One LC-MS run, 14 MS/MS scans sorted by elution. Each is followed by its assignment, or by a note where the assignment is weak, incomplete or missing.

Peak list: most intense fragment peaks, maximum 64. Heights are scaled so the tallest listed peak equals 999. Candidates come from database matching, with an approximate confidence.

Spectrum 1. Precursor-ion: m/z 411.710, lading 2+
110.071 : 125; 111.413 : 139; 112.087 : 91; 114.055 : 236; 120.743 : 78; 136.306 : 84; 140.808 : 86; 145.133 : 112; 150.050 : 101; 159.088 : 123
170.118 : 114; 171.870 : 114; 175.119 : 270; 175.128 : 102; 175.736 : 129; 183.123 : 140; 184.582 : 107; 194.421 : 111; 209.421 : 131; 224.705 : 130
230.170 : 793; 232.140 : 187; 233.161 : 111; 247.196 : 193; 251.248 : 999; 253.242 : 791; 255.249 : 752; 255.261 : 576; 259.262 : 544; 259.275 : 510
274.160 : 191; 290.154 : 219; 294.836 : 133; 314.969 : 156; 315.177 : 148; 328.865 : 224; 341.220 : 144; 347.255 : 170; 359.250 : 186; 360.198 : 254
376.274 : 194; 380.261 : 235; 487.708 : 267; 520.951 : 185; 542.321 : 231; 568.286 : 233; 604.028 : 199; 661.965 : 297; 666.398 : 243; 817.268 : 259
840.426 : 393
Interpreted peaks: nothing assigned
Best candidate: no peptide assigned

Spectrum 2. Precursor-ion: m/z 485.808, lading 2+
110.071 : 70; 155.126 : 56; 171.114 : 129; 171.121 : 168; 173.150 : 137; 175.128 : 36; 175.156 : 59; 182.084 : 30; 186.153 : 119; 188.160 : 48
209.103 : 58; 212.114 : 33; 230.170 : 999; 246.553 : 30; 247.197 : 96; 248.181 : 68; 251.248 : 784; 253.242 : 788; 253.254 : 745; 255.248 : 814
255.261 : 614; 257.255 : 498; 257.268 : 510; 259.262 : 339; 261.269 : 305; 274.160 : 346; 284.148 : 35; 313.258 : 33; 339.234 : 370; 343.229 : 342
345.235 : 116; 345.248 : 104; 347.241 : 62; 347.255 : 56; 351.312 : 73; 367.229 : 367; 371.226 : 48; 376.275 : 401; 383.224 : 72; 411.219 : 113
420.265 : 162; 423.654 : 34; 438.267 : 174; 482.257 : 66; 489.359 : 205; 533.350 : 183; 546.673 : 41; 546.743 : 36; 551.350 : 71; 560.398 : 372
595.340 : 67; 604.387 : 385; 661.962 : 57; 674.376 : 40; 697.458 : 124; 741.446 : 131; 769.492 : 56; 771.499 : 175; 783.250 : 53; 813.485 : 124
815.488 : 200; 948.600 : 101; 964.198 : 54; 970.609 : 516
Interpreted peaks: nothing assigned
Best candidate: unassigned

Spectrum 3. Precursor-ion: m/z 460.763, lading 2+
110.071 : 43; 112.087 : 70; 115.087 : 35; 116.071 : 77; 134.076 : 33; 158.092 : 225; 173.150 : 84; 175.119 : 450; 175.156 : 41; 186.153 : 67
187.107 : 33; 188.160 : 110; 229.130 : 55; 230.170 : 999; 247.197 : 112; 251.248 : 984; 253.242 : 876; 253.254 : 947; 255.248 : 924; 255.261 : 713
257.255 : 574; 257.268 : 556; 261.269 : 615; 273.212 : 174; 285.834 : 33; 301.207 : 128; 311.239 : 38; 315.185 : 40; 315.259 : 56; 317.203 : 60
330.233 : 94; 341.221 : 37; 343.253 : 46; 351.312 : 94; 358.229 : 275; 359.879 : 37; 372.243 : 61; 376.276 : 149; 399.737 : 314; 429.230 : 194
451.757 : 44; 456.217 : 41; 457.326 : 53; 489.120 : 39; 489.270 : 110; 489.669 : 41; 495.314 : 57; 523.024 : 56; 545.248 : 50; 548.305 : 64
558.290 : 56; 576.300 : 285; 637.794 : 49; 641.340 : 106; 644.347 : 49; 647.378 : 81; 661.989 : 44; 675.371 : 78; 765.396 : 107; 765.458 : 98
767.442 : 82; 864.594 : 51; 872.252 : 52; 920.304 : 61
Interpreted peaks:
immonium R-NH3: 112.087
y1-NH3: 158.092
y1: 175.119
y2-NH3: 229.130
tag ion: 230.170
a1: 273.212
b1: 301.207
a2: 330.233
b2: 358.229
prec-H2O++: 451.757
b3: 489.270
a4: 548.305
b4-H2O: 558.290
b4: 576.300
a5: 647.378
b5: 675.371
Best candidate: [TMT6plex]-AGMSVAR
Assignment confidence: likely, 80%
Other contenders: other (long shot, 20%)

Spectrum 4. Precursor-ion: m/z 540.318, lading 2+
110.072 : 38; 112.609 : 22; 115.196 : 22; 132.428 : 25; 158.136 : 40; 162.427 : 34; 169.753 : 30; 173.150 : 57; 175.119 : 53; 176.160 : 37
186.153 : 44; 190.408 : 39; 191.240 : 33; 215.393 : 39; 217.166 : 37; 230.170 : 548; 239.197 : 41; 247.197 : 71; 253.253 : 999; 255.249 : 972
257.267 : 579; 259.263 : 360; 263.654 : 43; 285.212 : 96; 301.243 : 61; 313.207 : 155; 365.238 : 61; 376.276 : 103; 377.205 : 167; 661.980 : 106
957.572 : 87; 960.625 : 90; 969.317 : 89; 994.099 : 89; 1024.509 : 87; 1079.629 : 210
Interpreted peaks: nothing assigned
Best candidate: unknown

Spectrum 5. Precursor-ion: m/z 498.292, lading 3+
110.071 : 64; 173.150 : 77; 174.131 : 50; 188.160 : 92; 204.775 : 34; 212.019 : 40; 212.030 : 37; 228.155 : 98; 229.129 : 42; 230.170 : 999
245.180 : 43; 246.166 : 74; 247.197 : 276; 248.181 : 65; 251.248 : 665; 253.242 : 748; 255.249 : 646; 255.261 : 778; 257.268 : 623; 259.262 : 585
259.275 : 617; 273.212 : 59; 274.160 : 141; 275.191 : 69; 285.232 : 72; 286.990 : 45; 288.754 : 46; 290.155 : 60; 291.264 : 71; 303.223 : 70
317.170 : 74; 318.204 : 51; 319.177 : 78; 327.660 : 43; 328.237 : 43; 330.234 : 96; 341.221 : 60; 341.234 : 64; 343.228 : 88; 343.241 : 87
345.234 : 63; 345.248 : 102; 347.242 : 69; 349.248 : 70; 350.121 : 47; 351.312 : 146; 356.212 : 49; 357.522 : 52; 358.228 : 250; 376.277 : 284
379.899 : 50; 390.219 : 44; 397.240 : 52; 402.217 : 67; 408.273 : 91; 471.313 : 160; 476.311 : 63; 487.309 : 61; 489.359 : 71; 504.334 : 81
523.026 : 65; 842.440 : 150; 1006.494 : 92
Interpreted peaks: nothing assigned
Best candidate: unknown

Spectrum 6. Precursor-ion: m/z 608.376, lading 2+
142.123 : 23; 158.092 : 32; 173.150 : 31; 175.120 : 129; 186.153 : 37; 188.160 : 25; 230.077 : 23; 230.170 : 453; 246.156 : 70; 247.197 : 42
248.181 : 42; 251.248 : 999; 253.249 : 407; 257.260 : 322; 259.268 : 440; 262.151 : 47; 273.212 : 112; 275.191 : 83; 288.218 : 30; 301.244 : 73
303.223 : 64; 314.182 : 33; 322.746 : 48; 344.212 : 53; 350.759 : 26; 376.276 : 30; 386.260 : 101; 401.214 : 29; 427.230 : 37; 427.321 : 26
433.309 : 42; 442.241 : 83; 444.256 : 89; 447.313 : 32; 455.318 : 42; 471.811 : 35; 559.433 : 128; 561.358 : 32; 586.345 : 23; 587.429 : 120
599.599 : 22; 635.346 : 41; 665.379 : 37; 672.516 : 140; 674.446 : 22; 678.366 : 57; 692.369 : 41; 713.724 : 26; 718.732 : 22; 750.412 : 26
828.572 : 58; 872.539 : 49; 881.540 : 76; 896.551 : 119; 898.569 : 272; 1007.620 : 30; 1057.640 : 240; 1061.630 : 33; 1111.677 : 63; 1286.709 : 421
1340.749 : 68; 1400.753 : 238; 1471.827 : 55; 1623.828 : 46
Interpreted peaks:
tag ion: 230.170
b1: 344.212
y1: 376.276
y2: 447.313
y3: 561.358
y4: 674.446
y6: 872.539
Best candidate: [TMT6plex]-NPTLNAK[TMT6plex]
Assignment confidence: likely, 70%
Other contenders: other (long shot, 30%)

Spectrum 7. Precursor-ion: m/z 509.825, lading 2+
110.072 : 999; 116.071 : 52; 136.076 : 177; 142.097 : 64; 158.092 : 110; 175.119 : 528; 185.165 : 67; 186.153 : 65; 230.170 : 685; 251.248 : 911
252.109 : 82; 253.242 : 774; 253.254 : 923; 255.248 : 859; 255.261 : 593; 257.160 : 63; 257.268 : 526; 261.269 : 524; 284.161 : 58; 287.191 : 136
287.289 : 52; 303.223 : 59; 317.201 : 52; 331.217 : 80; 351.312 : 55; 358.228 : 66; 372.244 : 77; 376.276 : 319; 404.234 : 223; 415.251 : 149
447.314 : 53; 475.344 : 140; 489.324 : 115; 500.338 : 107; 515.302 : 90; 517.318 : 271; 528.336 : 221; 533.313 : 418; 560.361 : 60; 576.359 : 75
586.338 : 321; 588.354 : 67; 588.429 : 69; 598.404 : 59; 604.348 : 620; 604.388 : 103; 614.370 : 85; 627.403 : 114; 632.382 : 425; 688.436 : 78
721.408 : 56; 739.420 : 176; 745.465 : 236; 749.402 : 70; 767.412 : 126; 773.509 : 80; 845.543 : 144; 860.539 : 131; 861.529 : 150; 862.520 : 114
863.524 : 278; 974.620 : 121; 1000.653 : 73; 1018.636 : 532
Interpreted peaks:
y1-NH3: 158.092
y1: 175.119
tag ion: 230.170
y2-NH3: 257.160
a1: 303.223
b1: 331.217
b3-H2O: 515.302
b3: 533.313
a4: 604.388
b4-H2O: 614.370
b4: 632.382
y6: 688.436
b5: 745.465
Best candidate: [TMT6plex]-TTTVLVR
Assignment confidence: likely, 80%
Other contenders: other (long shot, 20%)

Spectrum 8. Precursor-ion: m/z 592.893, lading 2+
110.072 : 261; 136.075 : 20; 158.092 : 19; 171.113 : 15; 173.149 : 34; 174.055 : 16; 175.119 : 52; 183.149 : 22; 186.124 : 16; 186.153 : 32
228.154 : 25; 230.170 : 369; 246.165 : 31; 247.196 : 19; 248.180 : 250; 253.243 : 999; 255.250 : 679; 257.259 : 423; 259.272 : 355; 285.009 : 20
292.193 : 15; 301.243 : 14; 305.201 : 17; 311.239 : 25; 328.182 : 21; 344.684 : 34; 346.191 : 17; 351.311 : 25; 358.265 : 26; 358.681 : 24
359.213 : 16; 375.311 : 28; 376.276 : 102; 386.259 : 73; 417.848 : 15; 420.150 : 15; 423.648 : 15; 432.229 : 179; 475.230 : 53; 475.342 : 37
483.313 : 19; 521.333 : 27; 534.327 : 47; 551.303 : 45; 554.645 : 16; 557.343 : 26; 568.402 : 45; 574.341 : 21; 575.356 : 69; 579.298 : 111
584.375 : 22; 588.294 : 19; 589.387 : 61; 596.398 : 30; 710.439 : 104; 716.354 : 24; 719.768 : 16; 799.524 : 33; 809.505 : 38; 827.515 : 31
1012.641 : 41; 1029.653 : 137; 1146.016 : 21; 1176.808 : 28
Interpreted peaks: nothing assigned
Best candidate: no confident match

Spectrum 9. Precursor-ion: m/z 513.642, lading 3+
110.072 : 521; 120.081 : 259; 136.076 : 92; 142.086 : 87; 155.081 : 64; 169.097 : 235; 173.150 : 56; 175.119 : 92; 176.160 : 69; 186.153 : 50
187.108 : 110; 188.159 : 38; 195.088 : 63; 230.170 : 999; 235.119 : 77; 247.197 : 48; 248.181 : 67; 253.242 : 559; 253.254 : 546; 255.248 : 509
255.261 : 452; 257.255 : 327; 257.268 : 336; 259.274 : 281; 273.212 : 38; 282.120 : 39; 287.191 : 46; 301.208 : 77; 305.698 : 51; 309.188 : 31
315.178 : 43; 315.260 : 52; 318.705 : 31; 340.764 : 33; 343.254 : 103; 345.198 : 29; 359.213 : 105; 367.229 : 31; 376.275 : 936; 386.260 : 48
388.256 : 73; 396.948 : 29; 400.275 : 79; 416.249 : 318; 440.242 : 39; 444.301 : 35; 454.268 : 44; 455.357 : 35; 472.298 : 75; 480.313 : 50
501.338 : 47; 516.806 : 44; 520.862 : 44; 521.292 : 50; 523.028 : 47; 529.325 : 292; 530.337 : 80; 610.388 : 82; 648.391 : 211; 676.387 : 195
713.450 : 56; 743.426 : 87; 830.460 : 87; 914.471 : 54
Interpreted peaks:
immonium H: 110.072
immonium F: 120.081
tag ion: 230.170
y3++: 305.698
b1: 359.213
y1: 376.275
a2: 444.301
b2: 472.298
y3: 610.388
a4: 648.391
b4: 676.387
b6: 830.460
Best candidate: [TMT6plex]-ELGFPGVPHK[TMT6plex]
Assignment confidence: likely, 80%
Other contenders: other (long shot, 20%)

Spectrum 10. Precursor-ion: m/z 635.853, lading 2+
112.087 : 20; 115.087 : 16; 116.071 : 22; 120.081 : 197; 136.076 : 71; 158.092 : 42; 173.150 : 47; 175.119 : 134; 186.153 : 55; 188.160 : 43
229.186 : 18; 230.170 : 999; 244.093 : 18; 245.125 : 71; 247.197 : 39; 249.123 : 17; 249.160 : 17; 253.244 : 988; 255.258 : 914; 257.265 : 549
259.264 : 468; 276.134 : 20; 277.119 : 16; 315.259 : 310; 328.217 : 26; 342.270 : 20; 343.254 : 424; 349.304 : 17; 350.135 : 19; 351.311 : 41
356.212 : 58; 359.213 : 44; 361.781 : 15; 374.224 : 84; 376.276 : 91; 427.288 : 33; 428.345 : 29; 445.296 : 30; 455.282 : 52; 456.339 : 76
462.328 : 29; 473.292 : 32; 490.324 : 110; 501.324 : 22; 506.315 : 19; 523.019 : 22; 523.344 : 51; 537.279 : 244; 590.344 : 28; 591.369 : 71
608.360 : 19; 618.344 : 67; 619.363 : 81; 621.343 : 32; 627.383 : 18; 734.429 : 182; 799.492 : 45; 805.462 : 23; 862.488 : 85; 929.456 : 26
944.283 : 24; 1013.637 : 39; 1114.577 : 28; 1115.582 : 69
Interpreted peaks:
immonium R-NH3: 112.087
immonium F: 120.081
immonium Y: 136.076
y1-NH3: 158.092
y1: 175.119
tag ion: 230.170
DAG internal: 244.093
y2-NH3: 245.125
AGF internal: 276.134
a1: 315.259
b1: 343.254
YDA internal: 350.135
a2: 428.345
b2: 456.339
y5: 537.279
b4: 734.429
b5: 805.462
b6: 862.488
Best candidate: [TMT6plex]-LIYDAGFSR
Assignment confidence: very likely, 85%
Other contenders: other (long shot, 15%)

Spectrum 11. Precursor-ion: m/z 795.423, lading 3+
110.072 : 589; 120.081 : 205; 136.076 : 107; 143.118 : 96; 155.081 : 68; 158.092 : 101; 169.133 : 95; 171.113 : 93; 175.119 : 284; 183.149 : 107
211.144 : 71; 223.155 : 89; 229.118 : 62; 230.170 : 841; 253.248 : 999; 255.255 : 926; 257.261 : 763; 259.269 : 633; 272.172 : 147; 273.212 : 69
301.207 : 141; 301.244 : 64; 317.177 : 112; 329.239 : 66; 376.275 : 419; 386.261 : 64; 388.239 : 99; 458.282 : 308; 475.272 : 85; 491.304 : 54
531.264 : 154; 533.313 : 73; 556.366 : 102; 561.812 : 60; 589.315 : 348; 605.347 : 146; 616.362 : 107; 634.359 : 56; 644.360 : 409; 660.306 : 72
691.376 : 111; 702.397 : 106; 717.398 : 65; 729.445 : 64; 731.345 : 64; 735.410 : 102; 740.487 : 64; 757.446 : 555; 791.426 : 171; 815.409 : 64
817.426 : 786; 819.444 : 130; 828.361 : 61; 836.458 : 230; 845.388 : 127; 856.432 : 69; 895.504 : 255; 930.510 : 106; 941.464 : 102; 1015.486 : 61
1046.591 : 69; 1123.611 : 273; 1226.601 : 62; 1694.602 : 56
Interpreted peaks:
immonium H: 110.072
tag ion: 230.170
a1: 301.244
b1: 329.239
y1: 376.275
b2: 458.282
y2: 491.304
b7++: 561.812
y3: 605.347
a3: 616.362
b3: 644.360
b4: 757.446
y4: 791.426
Best candidate: [TMT6plex]-VEWLHIDM[Oxidation]AGPVWNDK[TMT6plex]
Assignment confidence: near certain, 98%

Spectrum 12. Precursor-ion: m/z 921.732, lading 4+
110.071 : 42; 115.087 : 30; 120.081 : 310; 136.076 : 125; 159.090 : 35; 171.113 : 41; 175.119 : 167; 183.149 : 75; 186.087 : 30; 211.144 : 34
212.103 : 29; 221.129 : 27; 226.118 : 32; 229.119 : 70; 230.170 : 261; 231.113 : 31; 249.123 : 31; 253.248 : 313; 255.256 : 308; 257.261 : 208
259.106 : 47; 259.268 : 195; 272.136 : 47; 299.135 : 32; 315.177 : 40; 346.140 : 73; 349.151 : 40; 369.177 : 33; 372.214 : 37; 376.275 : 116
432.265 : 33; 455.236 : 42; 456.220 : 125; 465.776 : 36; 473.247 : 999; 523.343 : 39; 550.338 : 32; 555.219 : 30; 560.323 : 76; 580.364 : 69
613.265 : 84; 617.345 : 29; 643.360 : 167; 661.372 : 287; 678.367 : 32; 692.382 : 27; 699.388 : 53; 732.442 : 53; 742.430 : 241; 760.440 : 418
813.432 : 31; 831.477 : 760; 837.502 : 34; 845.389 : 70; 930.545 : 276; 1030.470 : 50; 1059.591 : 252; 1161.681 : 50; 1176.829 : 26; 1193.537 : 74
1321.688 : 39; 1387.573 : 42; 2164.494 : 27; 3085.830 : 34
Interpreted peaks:
immonium F: 120.081
tag ion: 230.170
y1: 376.275
y2: 523.343
y3: 580.364
b3: 613.265
y6: 837.502
y9: 1161.681
b11: 1387.573
Best candidate: [+229.1629]-FSC[+45.9877]PTTTGSDDPLINPEK[+229.1629]DPNLGSLGFK[+229.1629]
Assignment confidence: very likely, 90%

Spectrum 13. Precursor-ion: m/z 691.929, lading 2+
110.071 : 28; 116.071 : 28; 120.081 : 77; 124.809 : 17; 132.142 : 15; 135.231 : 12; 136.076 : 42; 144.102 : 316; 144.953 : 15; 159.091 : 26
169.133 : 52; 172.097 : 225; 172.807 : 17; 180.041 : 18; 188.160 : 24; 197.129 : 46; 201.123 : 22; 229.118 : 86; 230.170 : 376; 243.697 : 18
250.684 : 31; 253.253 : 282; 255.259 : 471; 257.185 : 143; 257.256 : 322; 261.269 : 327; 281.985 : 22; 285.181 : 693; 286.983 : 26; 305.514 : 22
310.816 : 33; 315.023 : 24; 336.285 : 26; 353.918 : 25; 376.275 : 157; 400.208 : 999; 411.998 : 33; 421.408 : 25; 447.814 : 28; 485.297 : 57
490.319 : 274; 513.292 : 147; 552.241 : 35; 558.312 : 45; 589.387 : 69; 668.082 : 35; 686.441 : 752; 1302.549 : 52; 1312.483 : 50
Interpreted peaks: nothing assigned
Best candidate: unassigned

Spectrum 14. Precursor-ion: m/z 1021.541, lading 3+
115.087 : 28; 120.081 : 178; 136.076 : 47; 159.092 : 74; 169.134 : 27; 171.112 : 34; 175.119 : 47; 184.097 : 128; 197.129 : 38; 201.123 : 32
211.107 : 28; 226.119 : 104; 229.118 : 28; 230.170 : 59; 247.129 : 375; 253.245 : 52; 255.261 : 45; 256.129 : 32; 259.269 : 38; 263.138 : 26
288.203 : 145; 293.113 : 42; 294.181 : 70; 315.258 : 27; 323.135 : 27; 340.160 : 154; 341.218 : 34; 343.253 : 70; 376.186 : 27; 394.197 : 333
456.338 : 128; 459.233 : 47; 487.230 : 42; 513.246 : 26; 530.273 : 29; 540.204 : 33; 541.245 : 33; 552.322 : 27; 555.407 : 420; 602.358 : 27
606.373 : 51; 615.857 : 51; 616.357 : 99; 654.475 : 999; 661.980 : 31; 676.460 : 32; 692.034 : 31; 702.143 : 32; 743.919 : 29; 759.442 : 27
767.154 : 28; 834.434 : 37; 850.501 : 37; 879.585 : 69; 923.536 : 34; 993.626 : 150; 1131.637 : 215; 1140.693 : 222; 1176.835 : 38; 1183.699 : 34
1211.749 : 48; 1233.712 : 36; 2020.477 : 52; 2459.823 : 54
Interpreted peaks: nothing assigned
Best candidate: none found

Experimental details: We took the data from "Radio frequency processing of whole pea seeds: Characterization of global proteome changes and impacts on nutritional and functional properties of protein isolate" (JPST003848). The sample under study is from Lathyrus oleraceus subsp. oleraceus. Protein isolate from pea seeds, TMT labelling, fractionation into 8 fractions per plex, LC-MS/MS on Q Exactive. Experimental condition: material: seed protein isolate. The proteins were cleaved with trypsin. Measured on Q Exactive.